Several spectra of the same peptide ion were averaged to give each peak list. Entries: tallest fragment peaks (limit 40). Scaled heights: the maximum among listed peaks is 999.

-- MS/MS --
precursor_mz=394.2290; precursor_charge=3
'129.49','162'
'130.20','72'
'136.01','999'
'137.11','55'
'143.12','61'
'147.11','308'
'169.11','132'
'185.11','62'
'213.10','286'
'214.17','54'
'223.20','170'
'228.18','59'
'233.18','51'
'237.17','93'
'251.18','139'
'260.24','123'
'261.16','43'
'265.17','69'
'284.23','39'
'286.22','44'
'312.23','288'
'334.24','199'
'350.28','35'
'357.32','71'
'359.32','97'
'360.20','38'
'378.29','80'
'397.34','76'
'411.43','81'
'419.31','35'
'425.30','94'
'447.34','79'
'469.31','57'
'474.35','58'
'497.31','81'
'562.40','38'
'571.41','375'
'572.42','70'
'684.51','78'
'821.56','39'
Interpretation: YPVHIPDVLK
How sure: near certain
Monoisotopic mass: 1179.6652 Da
Bond coverage: 7 of 9
Fragment annotation:
y1 +K: 147.11
y2 +L: 260.24
y3 +V: 359.32
y4 +D: 474.35
y5 +P: 571.41
y5²⁺: 286.22
y6 +I: 684.51
y7 +H: 821.56
y7²⁺: 411.43
b4: 497.31
a2: 233.18
a4: 469.31
imm Y: 136.01
y5 iso1: 572.42

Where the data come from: In terms of species, the sample is from Zea mays. The spectra were recorded with HCD fragmentation. MS2 resolution: low (0.5 m/z tolerance).